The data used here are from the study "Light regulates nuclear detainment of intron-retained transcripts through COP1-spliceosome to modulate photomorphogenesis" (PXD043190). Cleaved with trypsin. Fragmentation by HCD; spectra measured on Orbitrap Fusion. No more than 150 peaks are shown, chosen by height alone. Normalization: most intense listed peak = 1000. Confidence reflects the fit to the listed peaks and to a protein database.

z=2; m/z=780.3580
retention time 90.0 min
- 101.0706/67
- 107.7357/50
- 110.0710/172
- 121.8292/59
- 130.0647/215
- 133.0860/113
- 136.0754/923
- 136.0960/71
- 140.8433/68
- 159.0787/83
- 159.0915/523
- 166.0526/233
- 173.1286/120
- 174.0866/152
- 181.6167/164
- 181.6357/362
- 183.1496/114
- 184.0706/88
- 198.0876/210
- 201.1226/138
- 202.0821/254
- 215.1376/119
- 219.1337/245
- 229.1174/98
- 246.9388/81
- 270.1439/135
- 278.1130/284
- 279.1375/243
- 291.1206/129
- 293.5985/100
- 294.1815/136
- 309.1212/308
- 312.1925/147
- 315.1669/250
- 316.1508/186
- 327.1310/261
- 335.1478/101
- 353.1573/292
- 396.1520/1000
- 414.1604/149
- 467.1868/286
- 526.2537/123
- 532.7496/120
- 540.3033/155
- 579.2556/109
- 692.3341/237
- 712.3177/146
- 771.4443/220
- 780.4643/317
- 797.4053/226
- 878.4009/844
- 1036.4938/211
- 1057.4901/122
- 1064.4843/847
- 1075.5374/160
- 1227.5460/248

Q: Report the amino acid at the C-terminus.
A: Residue: leucine or isoleucine (L/I).

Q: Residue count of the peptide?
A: A total of 13 residues.

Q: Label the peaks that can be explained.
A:
ion	m/z
immonium Y	136.0754
b9+	1064.4843
b8+	878.4009
immonium W	159.0915
b3+	353.1573
int(YN)	278.1130
int(NS)	202.0821
y3-H2O+	315.1669
b10+	1227.5460
y2+	219.1337
b6+	692.3341
a9+	1036.4938
b2-H2O+	198.0876
y3-NH3+	316.1508
immonium H	110.0710
int(NS-CO)	174.0866
y2-H2O+	201.1226
int(PELGE)	526.2537
b9++	532.7496
b5+	579.2556
b3-H2O+	335.1478
int(NS-H2O)	184.0706

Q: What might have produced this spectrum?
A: NTHPELGEWYNSL (prob. 0.99)

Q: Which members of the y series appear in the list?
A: y2.

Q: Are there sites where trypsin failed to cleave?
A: No.

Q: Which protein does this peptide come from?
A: 26S proteasome non-ATPase regulatory subunit 13 homolog A (RPN9A, Q8RWF0), residues 12 to 24; it is shared, with other genes numbering 1.

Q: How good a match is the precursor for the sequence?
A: Computed m/z 780.3599, giving -2.4 ppm error.